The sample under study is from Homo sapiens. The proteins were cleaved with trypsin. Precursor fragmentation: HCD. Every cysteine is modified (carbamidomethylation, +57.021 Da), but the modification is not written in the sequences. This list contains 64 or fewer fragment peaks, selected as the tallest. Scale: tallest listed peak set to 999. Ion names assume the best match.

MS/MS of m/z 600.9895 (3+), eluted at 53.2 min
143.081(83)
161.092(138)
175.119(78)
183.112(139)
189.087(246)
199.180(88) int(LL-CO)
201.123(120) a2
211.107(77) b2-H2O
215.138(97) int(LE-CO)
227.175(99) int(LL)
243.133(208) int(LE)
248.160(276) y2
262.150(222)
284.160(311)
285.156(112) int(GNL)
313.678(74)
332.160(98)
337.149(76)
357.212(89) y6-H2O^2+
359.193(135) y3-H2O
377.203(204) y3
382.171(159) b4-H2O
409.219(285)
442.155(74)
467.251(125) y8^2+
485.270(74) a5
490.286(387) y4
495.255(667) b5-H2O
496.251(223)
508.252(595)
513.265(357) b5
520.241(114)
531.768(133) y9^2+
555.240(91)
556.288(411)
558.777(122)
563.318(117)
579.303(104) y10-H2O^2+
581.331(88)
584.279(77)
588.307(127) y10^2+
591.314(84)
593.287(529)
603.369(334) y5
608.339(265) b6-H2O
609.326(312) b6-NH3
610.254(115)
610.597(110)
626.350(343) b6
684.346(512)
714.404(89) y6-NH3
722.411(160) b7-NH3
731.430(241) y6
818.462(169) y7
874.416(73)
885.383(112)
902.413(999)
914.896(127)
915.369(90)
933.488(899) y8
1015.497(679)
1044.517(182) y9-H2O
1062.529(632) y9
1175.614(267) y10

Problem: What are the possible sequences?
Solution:
1) EVGNLLLEN(+0.98)SQLLETK (0.99)

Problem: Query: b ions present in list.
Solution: b5 and b6.

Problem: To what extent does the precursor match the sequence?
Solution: The m/z should be 600.9912 in theory, so the error is -2.8 ppm.